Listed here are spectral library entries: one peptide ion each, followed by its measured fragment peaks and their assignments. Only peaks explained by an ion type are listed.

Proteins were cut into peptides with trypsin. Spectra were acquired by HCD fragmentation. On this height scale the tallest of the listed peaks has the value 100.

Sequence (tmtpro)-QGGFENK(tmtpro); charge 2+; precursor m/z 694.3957
MZ=120.081, y=3, assignment=immonium F
MZ=305.215, y=56, assignment=intact tag
MZ=405.279, y=26, assignment=a1
MZ=433.274, y=100, assignment=b1
MZ=451.320, y=40, assignment=y1
MZ=490.295, y=18, assignment=b2
MZ=519.323, y=3, assignment=a3
MZ=547.317, y=20, assignment=b3
MZ=548.338, y=4, assignment=y2-NH3
MZ=565.364, y=41, assignment=y2
MZ=676.398, y=6, assignment=y3-H2O
MZ=685.391, y=5, assignment=p-H2O^2+
MZ=685.882, y=12, assignment=p-NH3^2+
MZ=823.428, y=35, assignment=b5
MZ=841.475, y=10, assignment=y4
MZ=898.497, y=13, assignment=y5
MZ=909.481, y=4, assignment=a6
MZ=937.470, y=24, assignment=b6
MZ=955.520, y=49, assignment=y6
Conf.: probable, 95%

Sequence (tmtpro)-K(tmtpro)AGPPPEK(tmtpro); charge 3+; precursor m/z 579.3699
MZ=305.215, y=49, assignment=intact tag
MZ=339.212, y=7, assignment=y3^2+
MZ=369.262, y=25, assignment=b1^2+
MZ=387.738, y=20, assignment=y4^2+
MZ=404.781, y=22, assignment=b2^2+
MZ=433.292, y=100, assignment=b3^2+
MZ=436.265, y=7, assignment=y5^2+
MZ=451.321, y=53, assignment=y1
MZ=481.818, y=19, assignment=b4^2+
MZ=500.292, y=13, assignment=y7^2+
MZ=562.352, y=13, assignment=y2-H2O
MZ=643.393, y=7, assignment=b7^2+
MZ=677.416, y=69, assignment=y3
MZ=709.523, y=6, assignment=a1
MZ=737.516, y=18, assignment=b1
MZ=756.459, y=7, assignment=y4-H2O
MZ=774.469, y=89, assignment=y4
MZ=808.559, y=11, assignment=b2
MZ=865.576, y=21, assignment=b3
MZ=871.522, y=49, assignment=y5
MZ=928.545, y=29, assignment=y6
MZ=999.581, y=18, assignment=y7
Conf.: confident, 99%

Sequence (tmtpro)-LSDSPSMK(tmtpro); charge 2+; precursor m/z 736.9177
MZ=305.215, y=78, assignment=intact tag
MZ=390.304, y=42, assignment=a1
MZ=418.299, y=90, assignment=b1
MZ=451.320, y=96, assignment=y1
MZ=505.334, y=17, assignment=b2
MZ=564.352, y=17, assignment=y2-H2O
MZ=582.361, y=25, assignment=y2
MZ=620.358, y=100, assignment=b3
MZ=669.395, y=13, assignment=y3
MZ=679.391, y=8, assignment=a4
MZ=707.390, y=46, assignment=b4
MZ=727.916, y=11, assignment=p-H2O^2+
MZ=766.446, y=75, assignment=y4
MZ=853.478, y=66, assignment=y5
MZ=873.463, y=6, assignment=b6-H2O
MZ=891.474, y=19, assignment=b6
MZ=968.505, y=11, assignment=y6
MZ=994.523, y=8, assignment=a7
MZ=1022.516, y=15, assignment=b7
MZ=1055.537, y=33, assignment=y7
Conf.: confident, 99%

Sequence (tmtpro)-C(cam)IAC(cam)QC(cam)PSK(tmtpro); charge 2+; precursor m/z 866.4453
MZ=289.097, y=5, assignment=internal C(cam)Q
MZ=305.215, y=20, assignment=intact tag
MZ=345.159, y=2, assignment=internal IAC(cam)
MZ=437.251, y=15, assignment=a1
MZ=449.128, y=2, assignment=internal C(cam)QC(cam)
MZ=451.320, y=30, assignment=y1
MZ=465.246, y=67, assignment=b1
MZ=520.165, y=2, assignment=internal AC(cam)QC(cam)
MZ=538.353, y=8, assignment=y2
MZ=550.335, y=16, assignment=a2
MZ=578.330, y=39, assignment=b2
MZ=617.396, y=3, assignment=y3-H2O
MZ=621.373, y=4, assignment=a3
MZ=635.406, y=100, assignment=y3
MZ=649.367, y=43, assignment=b3
MZ=777.425, y=2, assignment=y4-H2O
MZ=778.408, y=3, assignment=y4-NH3
MZ=781.402, y=12, assignment=a4
MZ=795.436, y=33, assignment=y4
MZ=809.398, y=25, assignment=b4
MZ=857.448, y=2, assignment=p-H2O^2+
MZ=857.935, y=5, assignment=p-NH3^2+
MZ=905.483, y=3, assignment=y5-H2O
MZ=906.467, y=8, assignment=y5-NH3
MZ=909.461, y=9, assignment=a5
MZ=923.495, y=9, assignment=y5
MZ=937.456, y=31, assignment=b5
MZ=1066.498, y=2, assignment=y6-NH3
MZ=1069.492, y=25, assignment=a6
MZ=1083.526, y=20, assignment=y6
MZ=1097.488, y=34, assignment=b6
MZ=1154.563, y=18, assignment=y7
MZ=1253.571, y=2, assignment=a8
MZ=1267.648, y=7, assignment=y8
MZ=1281.572, y=6, assignment=b8
Conf.: confident, 99%